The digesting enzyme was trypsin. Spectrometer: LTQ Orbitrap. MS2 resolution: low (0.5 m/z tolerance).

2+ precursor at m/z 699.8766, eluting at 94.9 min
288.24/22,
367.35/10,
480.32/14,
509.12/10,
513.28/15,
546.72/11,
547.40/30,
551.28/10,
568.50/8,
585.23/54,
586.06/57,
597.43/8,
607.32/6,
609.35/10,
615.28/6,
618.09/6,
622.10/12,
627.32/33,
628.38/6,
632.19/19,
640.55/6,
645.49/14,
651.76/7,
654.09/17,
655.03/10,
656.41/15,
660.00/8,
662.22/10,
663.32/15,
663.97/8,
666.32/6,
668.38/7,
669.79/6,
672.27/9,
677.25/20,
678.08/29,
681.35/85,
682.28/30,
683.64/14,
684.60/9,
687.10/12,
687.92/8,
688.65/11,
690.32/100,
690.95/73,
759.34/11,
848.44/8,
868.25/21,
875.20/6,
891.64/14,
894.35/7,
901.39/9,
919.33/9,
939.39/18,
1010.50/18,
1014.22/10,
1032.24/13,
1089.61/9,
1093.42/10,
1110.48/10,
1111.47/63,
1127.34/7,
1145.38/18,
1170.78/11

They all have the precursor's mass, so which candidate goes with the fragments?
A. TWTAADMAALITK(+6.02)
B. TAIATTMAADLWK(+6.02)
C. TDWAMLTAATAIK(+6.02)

A. Matches (b and y ions) = 13 for A, 1 for B and 2 for C.

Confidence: very high
Annotation:
288.24  b2
367.35  y3
480.32  y4
547.40  y11-H2O^2+
551.28  y5
618.09  a6
622.10  y6
690.95  p-H2O^2+
759.34  b7-H2O
848.44  b8
868.25  y8
901.39  b9-H2O
919.33  b9
939.39  y9
1010.50  y10
1014.22  b10-H2O
1032.24  b10
1093.42  y11-H2O
1111.47  y11
1127.34  b11-H2O
1145.38  b11